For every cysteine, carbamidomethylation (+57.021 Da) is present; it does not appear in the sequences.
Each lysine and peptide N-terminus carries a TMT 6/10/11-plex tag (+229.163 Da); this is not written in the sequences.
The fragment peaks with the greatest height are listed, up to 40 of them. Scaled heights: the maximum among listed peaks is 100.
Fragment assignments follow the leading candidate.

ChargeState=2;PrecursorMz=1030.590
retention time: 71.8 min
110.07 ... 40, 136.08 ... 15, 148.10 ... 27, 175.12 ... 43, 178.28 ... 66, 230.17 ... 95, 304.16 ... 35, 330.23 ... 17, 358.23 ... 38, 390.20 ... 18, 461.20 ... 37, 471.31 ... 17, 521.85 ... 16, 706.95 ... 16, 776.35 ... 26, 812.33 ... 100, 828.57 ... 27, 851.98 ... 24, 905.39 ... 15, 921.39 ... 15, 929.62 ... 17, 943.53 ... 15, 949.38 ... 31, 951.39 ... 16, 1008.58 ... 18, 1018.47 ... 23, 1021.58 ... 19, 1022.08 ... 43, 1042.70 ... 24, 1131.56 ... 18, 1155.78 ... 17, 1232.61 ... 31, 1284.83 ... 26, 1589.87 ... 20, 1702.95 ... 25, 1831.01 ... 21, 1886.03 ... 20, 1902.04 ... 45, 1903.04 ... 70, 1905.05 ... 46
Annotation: y1 (175.12), y2 (304.16), y6 (776.35), y7 (905.39), y8 (1018.47), y9 (1131.56), y10 (1232.61), y11 (1589.87), y12 (1702.95), y12²⁺ (851.98), b1 (358.23), b2 (471.31), b3 (828.57), b4 (929.62), b5 (1042.70), b6 (1155.78), b7 (1284.83), b8²⁺ (706.95), b12²⁺ (943.53), a1 (330.23), p-H2O²⁺ (1021.58), p-NH3²⁺ (1022.08), tag ion (230.17)
Likeliest peptide: QIKTLIEQTNEER (confidence 99%)
Mods: only the fixed ones
Chemical formula: C83[13C]8H156N22[15N]2O29
Backbone bonds with an ion: 10 of 12
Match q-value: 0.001
From protein: Clusterin (CLU, P25473)
Location: 55-67
Precursor neutral mass: 2059.165 Da

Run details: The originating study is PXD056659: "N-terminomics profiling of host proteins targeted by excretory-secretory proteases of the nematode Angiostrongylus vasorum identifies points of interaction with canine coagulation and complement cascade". Organisms in this study: Canis lupus familiaris and Angiostrongylus vasorum. Sample details: material: serum; health: healthy; tmt channels: Angiostrongylus vasorum ESP-treated and PBS control, 5 dogs each; extract: post-polymer N-terminal peptides (TAILS). Digestion protease: trypsin. Peptides were fragmented with HCD and the spectra were recorded on Orbitrap Fusion Lumos.